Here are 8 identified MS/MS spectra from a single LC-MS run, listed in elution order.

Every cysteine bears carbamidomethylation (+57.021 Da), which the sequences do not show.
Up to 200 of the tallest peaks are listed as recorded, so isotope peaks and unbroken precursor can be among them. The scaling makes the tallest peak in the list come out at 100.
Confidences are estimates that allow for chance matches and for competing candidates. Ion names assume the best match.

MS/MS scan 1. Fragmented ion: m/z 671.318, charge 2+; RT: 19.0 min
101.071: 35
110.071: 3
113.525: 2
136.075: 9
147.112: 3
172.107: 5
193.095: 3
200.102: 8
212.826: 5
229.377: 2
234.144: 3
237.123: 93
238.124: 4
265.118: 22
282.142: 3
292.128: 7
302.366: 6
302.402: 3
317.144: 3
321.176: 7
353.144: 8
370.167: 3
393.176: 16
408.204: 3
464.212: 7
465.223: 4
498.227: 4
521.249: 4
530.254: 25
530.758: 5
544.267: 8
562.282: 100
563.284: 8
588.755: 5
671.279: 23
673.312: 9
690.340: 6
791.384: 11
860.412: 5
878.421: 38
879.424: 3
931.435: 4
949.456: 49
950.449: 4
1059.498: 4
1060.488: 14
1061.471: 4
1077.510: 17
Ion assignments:
- y1 +K, 147.112
- y2 +S, 234.144
- y3 +S, 321.176
- y4 +S, 408.204
- y5 +G, 465.223
- y6 +P, 562.282
- y7 +Q, 690.340
- y8 +T, 791.384
- y9 +S, 878.421
- y10 +A, 949.456
- y11 +Q, 1077.510
- b2 +TY, 265.118
- b3 +Q, 393.176
- b4 +A, 464.212
- y6-H2O, 544.267
- y7-NH3, 673.312
- y9-H2O, 860.412
- y10-H2O, 931.435
- y11-H2O, 1059.498
- y11-NH3, 1060.488
- y11-H2O++, 530.254
- a2, 237.123
- internal-QA-CO, 172.107
- internal-QA, 200.102
- internal-YQ, 292.128
- internal-STQ, 317.144
- internal-QPGS, 370.167
- Imm-Q, 101.071
- Imm-Y, 136.075
- a2 M+1, 238.124
- y11-H2O++ M+1, 530.758
- y6 M+1, 563.284
- y9 M+1, 879.424
- y10 M+1, 950.449
Putative peptide: TYQASTQPGSSSK (confidence 0.99)
Chemical formula: C55H88N16O23

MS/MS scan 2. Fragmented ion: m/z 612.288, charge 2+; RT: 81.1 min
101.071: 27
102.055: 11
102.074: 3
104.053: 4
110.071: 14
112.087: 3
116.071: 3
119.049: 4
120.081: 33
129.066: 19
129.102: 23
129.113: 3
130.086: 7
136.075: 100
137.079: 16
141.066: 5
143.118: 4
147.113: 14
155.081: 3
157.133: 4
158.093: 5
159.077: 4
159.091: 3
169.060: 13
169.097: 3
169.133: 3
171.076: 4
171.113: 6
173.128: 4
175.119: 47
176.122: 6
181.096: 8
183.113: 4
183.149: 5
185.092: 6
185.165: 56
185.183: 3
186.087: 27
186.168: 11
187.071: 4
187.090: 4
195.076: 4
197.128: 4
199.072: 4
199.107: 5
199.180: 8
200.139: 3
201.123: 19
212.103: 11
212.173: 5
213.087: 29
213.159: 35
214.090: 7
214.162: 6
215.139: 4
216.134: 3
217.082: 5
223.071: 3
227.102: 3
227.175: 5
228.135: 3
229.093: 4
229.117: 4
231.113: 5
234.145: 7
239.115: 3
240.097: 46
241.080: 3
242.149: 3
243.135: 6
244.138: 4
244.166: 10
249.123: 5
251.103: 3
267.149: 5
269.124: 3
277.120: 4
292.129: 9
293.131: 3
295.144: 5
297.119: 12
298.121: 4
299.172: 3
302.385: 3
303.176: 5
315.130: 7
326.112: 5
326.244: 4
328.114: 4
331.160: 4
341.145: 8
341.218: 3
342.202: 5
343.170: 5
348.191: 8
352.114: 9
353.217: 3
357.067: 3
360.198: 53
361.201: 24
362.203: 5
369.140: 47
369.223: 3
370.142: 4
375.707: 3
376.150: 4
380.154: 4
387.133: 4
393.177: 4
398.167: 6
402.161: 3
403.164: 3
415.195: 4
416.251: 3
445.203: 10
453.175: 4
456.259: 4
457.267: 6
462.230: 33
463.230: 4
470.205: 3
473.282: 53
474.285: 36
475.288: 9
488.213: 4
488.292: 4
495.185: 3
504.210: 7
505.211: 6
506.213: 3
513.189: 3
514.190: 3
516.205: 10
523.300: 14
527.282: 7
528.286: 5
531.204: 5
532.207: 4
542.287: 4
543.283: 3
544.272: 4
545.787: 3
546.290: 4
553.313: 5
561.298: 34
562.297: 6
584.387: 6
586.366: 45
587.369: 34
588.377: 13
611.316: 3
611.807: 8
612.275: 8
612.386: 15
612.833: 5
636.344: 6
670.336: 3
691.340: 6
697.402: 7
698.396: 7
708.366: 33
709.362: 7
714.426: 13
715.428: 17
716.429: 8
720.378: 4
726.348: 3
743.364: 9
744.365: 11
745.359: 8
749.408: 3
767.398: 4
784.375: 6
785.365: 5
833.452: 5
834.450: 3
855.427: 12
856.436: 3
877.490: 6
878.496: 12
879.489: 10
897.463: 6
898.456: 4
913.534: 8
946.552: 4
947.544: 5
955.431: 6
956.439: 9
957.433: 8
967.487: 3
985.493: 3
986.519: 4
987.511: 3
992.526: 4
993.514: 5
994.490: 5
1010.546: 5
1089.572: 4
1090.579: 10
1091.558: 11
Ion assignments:
- y1 +K, 147.113
- y2 +S, 234.145
- y3 +N, 348.191
- y4 +N, 462.230
- y5 +V, 561.298
- y6 +F, 708.366
- y7 +F, 855.427
- b2 +[Gln->pyro-Glu]-QQ, 240.097
- b3 +E, 369.140
- b4 +F, 516.205
- y1-H2O, 129.102
- y1-NH3, 130.086
- y2-H2O, 216.134
- y3-NH3, 331.160
- y4-NH3, 445.203
- y5-H2O, 543.283
- y5-NH3, 544.272
- y6-NH3, 691.340
- b2-NH3, 223.071
- b3-NH3, 352.114
- a2, 212.103
- a3, 341.145
- a4, 488.213
- internal-VNNS, 415.195
- Imm-Q, 101.071
- Imm-E, 102.055
- Imm-F, 120.081
- Imm-Q M+1, 102.074
- b3 M+1, 370.142
- y4 M+1, 463.230
- y5 M+1, 562.297
- y6 M+1, 709.362
- y7 M+1, 856.436
Putative peptide: [Gln->pyro-Glu]-QQEFFVNNSK (confidence 0.99)
Chemical formula: C55H78N14O18 | Protein's organism: Mus musculus
Likely also present: VIEGQTDPDYQLLGQR [z=3] - y1 175.119, b2 213.159, y2 303.176, b3 342.202, y3 360.198, y4 473.282, b5 527.282, y5 586.366, y6 714.426, b7 743.364, y7 877.490, b9 955.431, y8 992.526, y9 1089.572

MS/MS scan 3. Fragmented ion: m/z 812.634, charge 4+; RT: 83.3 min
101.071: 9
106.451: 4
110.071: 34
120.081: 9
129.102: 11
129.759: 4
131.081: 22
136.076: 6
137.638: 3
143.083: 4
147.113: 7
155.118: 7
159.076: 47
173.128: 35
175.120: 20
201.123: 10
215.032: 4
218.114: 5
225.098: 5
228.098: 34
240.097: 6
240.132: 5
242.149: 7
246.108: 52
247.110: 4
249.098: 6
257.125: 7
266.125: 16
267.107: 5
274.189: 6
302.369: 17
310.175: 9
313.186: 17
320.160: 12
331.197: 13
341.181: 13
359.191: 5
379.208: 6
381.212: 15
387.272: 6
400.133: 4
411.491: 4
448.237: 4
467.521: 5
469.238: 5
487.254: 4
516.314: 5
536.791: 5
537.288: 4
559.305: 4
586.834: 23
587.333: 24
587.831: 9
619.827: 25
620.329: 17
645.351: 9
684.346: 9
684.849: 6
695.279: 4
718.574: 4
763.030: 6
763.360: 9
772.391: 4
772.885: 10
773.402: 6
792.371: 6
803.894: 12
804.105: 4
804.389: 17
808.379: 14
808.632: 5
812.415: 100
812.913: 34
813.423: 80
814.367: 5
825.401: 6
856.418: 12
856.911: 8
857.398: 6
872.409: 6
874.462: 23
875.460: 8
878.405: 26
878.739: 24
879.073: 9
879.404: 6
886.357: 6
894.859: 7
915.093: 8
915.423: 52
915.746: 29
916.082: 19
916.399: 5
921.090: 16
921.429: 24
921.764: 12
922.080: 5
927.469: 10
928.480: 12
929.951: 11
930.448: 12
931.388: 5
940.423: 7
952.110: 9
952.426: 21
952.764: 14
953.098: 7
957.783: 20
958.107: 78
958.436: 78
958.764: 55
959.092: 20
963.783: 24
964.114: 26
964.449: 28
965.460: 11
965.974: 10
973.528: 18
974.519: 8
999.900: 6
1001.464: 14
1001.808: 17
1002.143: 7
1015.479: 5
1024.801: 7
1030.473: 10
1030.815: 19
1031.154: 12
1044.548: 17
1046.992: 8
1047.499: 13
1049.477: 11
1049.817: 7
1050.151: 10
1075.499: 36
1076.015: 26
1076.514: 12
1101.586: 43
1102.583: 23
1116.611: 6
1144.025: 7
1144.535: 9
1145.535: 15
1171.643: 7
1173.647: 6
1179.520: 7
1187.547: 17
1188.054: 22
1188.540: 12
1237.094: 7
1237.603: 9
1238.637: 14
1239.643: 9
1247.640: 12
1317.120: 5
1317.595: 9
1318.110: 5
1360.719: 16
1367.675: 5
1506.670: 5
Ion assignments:
- y1 +R, 175.120
- y2 +V, 274.189
- y3 +I, 387.272
- y4 +E, 516.314
- y5 +E, 645.351
- y6 +Q, 773.402
- y7 +T, 874.462
- y8 +V, 973.528
- y9 +A, 1044.548
- y10 +G, 1101.586
- y11 +H, 1238.637
- y11++, 619.827
- y12 +E, 1367.675
- y12++, 684.346
- y15++ +SQE, 856.418
- y16++ +F, 929.951
- y18++ +YA, 1046.992
- y19++ +G, 1075.499
- y20++ +H, 1144.025
- y20+++, 763.030
- y22++ +VS, 1237.094
- y23++ +C, 1317.120
- y23+++, 878.405
- y24+++ +Q, 921.090
- y25+++ +Q, 963.783
- y26+++ +I, 1001.464
- y27+++ +S, 1030.473
- y28+++ +G, 1049.477
- b2 +TG, 159.076
- b3 +S, 246.108
- b4 +I, 359.191
- b5 +Q, 487.254
- b22++, 1187.547
- y14-H2O++, 803.894
- y14-NH3++, 804.389
- b3-H2O, 228.098
- b4-H2O, 341.181
- b5-H2O, 469.238
- b8-NH3, 857.398
- a2, 131.081
- a3, 218.114
- a4, 331.197
- parent-NH3++++, 808.379
- internal-SI-CO, 173.128
- internal-SI, 201.123
- internal-SH, 225.098
- internal-IQ, 242.149
- internal-EH-H2O, 249.098
- internal-QQ, 257.125
- internal-HGA, 266.125
- internal-EH, 267.107
- Imm-Q, 101.071
- Imm-H, 110.071
- Imm-F, 120.081
- Imm-Y, 136.076
- b3 M+1, 247.110
- y11++ M+1, 620.329
- y12++ M+1, 684.849
- y20+++ M+1, 763.360
- parent-NH3++++ M+1, 808.632
- y15++ M+1, 856.911
- y7 M+1, 875.460
- y23+++ M+1, 878.739
- y23+++ M+2, 879.073
- y23+++ M+3, 879.404
- y24+++ M+1, 921.429
- y24+++ M+2, 921.764
- y16++ M+1, 930.448
- y25+++ M+1, 964.114
- y25+++ M+2, 964.449
- y8 M+1, 974.519
- y26+++ M+1, 1001.808
- y26+++ M+2, 1002.143
- y27+++ M+1, 1030.815
- y27+++ M+2, 1031.154
- y18++ M+1, 1047.499
- y28+++ M+1, 1049.817
- y28+++ M+2, 1050.151
- y19++ M+1, 1076.015
- y19++ M+2, 1076.514
- y10 M+1, 1102.583
- y20++ M+1, 1144.535
- b22++ M+1, 1188.054
- b22++ M+2, 1188.540
- y22++ M+1, 1237.603
- y11 M+1, 1239.643
Putative peptide: TGSIQQCVSHGYAFSQEEHGAVTQEEIVR (confidence 0.99)
Chemical formula: C137H211N41O49S | Protein's organism: Mus musculus

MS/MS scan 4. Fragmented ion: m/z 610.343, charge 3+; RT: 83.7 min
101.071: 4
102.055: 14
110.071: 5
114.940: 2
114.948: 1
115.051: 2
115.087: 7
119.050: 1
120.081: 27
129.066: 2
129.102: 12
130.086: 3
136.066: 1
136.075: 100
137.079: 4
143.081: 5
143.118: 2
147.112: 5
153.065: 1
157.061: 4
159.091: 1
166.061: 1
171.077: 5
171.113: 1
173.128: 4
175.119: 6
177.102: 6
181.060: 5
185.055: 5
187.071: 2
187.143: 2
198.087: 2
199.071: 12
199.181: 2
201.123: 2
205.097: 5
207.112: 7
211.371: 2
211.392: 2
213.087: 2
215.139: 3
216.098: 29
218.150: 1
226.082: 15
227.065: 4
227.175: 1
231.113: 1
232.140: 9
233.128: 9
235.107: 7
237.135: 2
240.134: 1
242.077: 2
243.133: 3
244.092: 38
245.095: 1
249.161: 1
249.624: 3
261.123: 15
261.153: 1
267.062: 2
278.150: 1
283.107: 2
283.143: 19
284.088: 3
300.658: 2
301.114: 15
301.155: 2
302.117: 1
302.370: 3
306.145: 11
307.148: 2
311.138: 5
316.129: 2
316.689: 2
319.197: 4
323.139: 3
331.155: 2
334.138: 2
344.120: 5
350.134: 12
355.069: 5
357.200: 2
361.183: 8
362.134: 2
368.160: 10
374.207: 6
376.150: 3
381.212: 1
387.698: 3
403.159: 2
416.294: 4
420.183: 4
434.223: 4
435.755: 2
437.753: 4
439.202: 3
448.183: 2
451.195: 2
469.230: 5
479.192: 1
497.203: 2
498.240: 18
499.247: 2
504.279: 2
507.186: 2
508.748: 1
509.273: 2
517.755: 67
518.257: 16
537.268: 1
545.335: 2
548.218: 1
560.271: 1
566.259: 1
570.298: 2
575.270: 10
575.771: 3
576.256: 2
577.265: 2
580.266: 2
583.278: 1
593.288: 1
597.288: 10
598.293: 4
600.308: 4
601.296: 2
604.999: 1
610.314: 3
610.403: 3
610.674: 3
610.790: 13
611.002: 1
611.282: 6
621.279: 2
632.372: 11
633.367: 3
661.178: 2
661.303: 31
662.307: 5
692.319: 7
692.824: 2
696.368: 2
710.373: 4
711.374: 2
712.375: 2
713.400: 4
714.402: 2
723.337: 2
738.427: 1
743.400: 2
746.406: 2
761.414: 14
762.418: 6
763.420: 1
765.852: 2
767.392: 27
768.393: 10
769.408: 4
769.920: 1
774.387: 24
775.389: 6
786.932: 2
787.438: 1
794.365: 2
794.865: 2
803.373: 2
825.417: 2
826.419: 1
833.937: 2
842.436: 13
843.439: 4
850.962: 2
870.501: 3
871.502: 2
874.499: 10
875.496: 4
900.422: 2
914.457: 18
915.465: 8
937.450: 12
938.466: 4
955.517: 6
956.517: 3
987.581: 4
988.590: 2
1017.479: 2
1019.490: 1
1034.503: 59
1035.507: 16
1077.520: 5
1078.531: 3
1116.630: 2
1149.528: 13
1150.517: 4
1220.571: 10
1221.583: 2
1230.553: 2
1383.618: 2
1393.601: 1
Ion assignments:
- y1 +K, 147.112
- y3 +LR, 416.294
- y4 +E, 545.335
- y5 +S, 632.372
- y5++, 316.689
- y6 +E, 761.414
- y6++, 381.212
- y7 +L, 874.499
- y7++, 437.753
- y8 +L, 987.581
- y9 +E, 1116.630
- y13++, 786.932
- y14++ +Q, 850.962
- b5, 600.308
- b5++, 300.658
- b6 +L, 713.400
- b6++, 357.200
- b7 +E, 842.436
- b8 +L, 955.517
- y1-H2O, 129.102
- y1-NH3, 130.086
- b2-NH3, 240.134
- b2-H2O++, 120.081
- b5-NH3, 583.278
- b6-NH3, 696.368
- Imm-Q, 101.071
- Imm-E, 102.055
- y5 M+1, 633.367
- b6 M+1, 714.402
- y6 M+1, 762.418
- y6 M+2, 763.420
- y13++ M+1, 787.438
- b7 M+1, 843.439
- y7 M+1, 875.496
- b8 M+1, 956.517
- y8 M+1, 988.590
Putative peptide: KQSQQLELLESELRK (confidence 0.90)
Chemical formula: C78H137N23O27
Likely also present: NEGFYADPYLYHEGR [z=3] - y1 175.119, y2 232.140, b2 244.092, b3 301.114, y3 361.183, b4 448.183, y4 498.240, y5 661.303, y6 774.387, y7 937.450, y8 1034.503, y9 1149.528, y10 1220.571, y11 1383.618

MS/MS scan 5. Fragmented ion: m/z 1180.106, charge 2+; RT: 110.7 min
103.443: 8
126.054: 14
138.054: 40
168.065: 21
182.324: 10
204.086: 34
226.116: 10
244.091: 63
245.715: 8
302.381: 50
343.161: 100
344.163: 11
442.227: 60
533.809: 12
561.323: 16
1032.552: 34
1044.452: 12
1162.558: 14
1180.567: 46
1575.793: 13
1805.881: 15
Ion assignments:
- y5, 561.323
- y9, 1032.552
- b2 +NE, 244.091
- b3 +V, 343.161
- b4 +V, 442.227
- b3 M+1, 344.163
Putative peptide: NEVVITENNNSITEQITDVVK (confidence 0.90)
Chemical formula: C99H167N27O39

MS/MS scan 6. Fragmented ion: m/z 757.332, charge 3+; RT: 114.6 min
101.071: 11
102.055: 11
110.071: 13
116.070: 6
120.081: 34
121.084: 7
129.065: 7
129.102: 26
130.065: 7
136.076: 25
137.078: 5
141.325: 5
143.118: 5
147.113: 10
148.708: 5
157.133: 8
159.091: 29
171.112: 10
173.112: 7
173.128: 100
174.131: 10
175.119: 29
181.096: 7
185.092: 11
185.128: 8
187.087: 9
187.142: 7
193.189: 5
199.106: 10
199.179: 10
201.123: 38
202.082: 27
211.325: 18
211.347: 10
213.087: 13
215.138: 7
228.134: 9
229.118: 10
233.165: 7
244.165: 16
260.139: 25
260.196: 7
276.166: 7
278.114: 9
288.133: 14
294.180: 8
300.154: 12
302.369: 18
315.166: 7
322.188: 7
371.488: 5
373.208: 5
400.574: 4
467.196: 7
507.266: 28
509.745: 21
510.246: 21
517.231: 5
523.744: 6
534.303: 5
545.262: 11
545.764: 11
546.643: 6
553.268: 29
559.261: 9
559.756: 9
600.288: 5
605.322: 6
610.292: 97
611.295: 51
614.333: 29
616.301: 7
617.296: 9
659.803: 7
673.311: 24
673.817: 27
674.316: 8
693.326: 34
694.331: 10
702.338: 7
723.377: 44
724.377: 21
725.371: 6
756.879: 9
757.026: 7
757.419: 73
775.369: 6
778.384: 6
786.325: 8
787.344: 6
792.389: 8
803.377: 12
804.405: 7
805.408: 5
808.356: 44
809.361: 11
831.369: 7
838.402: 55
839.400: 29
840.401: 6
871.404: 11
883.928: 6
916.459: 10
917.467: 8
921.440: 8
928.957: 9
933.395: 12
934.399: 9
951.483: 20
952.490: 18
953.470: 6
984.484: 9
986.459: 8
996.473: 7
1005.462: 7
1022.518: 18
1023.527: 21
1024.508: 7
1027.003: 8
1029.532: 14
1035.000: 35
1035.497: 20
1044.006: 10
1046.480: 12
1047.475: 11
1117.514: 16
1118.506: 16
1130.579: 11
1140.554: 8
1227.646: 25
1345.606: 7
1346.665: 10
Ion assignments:
- y1 +R, 175.119
- y2 +F, 322.188
- y5 +GGA, 507.266
- y7 +GE, 693.326
- y8 +D, 808.356
- y9 +L, 921.440
- b2 +SN, 202.082
- b3 +I, 315.166
- b7, 831.369
- a7, 803.377
- Imm-E, 102.055
- Imm-F, 120.081
- Imm-W, 159.091
- Imm-F M+1, 121.084
- y7 M+1, 694.331
- y8 M+1, 809.361
Putative peptide: SNISGWWSSDDNLDGEGGAFR (confidence 0.99)
Chemical formula: C97H136N28O36

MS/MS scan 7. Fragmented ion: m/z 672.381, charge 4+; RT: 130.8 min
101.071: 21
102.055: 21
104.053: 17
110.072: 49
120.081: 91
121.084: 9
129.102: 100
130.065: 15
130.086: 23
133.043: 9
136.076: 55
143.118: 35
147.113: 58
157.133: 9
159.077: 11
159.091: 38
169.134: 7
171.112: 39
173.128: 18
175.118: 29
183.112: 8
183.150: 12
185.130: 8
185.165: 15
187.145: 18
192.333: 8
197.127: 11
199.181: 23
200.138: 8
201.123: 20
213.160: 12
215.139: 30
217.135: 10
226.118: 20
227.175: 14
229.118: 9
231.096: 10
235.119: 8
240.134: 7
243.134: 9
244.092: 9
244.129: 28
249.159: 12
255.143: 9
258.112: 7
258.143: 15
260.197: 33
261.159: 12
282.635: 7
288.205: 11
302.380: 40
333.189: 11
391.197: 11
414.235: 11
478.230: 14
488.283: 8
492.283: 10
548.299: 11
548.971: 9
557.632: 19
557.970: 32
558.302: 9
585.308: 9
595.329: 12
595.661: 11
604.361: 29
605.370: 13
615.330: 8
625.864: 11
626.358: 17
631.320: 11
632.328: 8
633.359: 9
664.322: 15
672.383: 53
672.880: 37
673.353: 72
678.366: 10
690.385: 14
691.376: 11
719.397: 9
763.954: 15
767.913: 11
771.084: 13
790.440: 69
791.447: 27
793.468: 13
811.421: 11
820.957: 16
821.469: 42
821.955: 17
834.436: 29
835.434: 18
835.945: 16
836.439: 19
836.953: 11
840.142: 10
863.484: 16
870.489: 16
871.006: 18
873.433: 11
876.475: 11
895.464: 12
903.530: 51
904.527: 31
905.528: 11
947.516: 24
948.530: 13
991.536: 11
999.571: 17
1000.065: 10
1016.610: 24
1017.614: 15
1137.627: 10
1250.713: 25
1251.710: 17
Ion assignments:
- y1 +K, 147.113
- y2 +L, 260.197
- y6, 604.361
- y7 +W, 790.440
- y8 +L, 903.530
- y9 +L, 1016.610
- y11 +PH, 1250.713
- y11++, 625.864
- y14++ +DKF, 820.957
- y15++ +V, 870.489
- b2 +VA, 171.112
- b4 +DK, 414.235
- b6 +YL, 690.385
- b8 +SG, 834.436
- b9 +L, 947.516
- b15+++, 557.632
- b16+++ +L, 595.329
- y1-H2O, 129.102
- y1-NH3, 130.086
- y9-NH3, 999.571
- a2, 143.118
- a3, 258.143
- parent++++, 672.383
- internal-GT, 159.077
- internal-LS-CO, 173.128
- internal-LS-H2O, 183.112
- internal-LV-CO, 185.165
- internal-LL-CO, 199.181
- internal-LS, 201.123
- internal-LV, 213.160
- internal-LL, 227.175
- internal-PH, 235.119
- internal-DK, 244.129
- internal-DKF, 391.197
- internal-ADKY, 478.230
- internal-KYLS, 492.283
- Imm-H, 110.072
- Imm-F, 120.081
- Imm-Y, 136.076
- Imm-W, 159.091
- Imm-F M+1, 121.084
- b15+++ M+1, 557.970
- b15+++ M+2, 558.302
- b16+++ M+1, 595.661
- y6 M+1, 605.370
- y7 M+1, 791.447
- b8 M+1, 835.434
- b8 M+2, 836.439
- y8 M+1, 904.527
- y8 M+2, 905.528
- b9 M+1, 948.530
- y9 M+1, 1017.614
- y11 M+1, 1251.710
Putative peptide: VADKYLSGLVDKFPHLLWSGTVLK (confidence 0.99)
Chemical formula: C128H200N30O33

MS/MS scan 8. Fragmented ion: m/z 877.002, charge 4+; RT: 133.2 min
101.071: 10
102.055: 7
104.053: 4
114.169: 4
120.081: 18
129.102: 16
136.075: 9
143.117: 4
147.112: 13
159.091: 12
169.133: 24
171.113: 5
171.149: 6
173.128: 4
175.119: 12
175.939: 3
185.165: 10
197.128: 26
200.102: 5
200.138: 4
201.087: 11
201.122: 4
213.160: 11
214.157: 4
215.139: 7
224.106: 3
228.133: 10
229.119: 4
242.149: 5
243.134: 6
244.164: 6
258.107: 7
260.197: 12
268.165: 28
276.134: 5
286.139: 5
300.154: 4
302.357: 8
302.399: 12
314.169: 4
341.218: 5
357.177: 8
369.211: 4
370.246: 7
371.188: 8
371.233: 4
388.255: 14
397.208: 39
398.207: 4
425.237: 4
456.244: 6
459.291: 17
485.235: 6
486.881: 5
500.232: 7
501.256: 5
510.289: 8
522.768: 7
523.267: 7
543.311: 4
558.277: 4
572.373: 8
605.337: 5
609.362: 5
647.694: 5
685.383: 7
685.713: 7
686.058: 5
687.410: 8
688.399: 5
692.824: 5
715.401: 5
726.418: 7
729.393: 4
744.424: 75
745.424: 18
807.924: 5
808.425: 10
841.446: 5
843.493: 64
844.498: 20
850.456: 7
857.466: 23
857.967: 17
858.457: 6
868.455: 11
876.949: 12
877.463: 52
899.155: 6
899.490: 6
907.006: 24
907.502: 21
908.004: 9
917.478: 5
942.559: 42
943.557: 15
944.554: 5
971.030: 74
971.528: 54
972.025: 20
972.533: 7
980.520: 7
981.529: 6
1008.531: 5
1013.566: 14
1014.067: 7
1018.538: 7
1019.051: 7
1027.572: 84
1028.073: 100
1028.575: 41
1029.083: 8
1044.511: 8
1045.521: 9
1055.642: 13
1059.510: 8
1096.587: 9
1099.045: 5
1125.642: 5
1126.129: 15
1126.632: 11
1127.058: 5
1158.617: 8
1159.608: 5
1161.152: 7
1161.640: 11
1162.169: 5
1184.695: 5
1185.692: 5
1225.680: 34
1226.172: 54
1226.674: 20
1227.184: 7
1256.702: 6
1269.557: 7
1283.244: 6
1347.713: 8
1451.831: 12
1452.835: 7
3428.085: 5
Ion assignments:
- y1 +K, 147.112
- y2 +I, 260.197
- y3 +Q, 388.255
- y4 +A, 459.291
- y5 +I, 572.373
- y6 +D, 687.410
- y7 +G, 744.424
- y8 +V, 843.493
- y9 +V, 942.559
- y10 +I, 1055.642
- y11 +E, 1184.695
- y14 +PVA, 1451.831
- y14++, 726.418
- b2 +IE, 243.134
- b3 +Q, 371.188
- b4 +E, 500.232
- b12++, 715.401
- b14++ +GQ, 807.924
- b15++ +V, 857.466
- b16++ +V, 907.006
- b17++ +Q, 971.030
- b17+++, 647.694
- b18++ +I, 1027.572
- b18+++, 685.383
- b20++ +PV, 1125.642
- b21++ +A, 1161.152
- b22++ +E, 1225.680
- y1-H2O, 129.102
- y3-H2O, 370.246
- y3-NH3, 371.233
- a2, 215.139
- internal-VA-CO, 143.117
- internal-PV-CO, 169.133
- internal-VA, 171.113
- internal-TV-CO, 173.128
- internal-IV-CO, 185.165
- internal-PV, 197.128
- internal-AQ, 200.102
- internal-QV-CO, 200.138
- internal-AE, 201.087
- internal-TV, 201.122
- internal-IV, 213.160
- internal-QI-CO, 214.157
- internal-QV, 228.133
- internal-DI, 229.119
- internal-QI, 242.149
- internal-EQ, 258.107
- internal-PVA, 268.165
- internal-GDI, 286.139
- internal-VAE, 300.154
- internal-AEI, 314.169
- internal-VQI, 341.218
- internal-GDIA, 357.177
- internal-PVAE, 397.208
- internal-PVAEI, 510.289
- internal-PVAEIV, 609.362
- Imm-Q, 101.071
- Imm-E, 102.055
- Imm-F, 120.081
- internal-PVAE M+1, 398.207
- b18+++ M+1, 685.713
- b18+++ M+2, 686.058
- y7 M+1, 745.424
- b14++ M+1, 808.425
- y8 M+1, 844.498
- b15++ M+1, 857.967
- b15++ M+2, 858.457
- b16++ M+1, 907.502
- b16++ M+2, 908.004
- y9 M+1, 943.557
- y9 M+2, 944.554
- b17++ M+1, 971.528
- b17++ M+2, 972.025
- b17++ M+3, 972.533
- b18++ M+1, 1028.073
- b18++ M+2, 1028.575
- b18++ M+3, 1029.083
- b21++ M+1, 1161.640
- y11 M+1, 1185.692
- b22++ M+1, 1226.172
- b22++ M+2, 1226.674
- b22++ M+3, 1227.184
- y14 M+1, 1452.835
Putative peptide: IEQEQKFTVVRAGQVVQIPVAEIVVGDIAQIK (confidence 0.99)
Chemical formula: C158H266N42O47

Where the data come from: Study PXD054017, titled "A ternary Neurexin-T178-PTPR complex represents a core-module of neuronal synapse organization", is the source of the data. Species listed for the study: Mus musculus and Rattus norvegicus. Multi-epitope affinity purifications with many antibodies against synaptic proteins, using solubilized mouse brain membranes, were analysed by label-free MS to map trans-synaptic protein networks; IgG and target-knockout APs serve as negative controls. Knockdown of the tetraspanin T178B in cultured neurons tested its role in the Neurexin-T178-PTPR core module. Sample conditions: material: brain membrane fraction; treatment: none (input membranes); method: Q Exactive HF-X, HCD top25. Proteolysis: trypsin. Fragmentation used: HCD.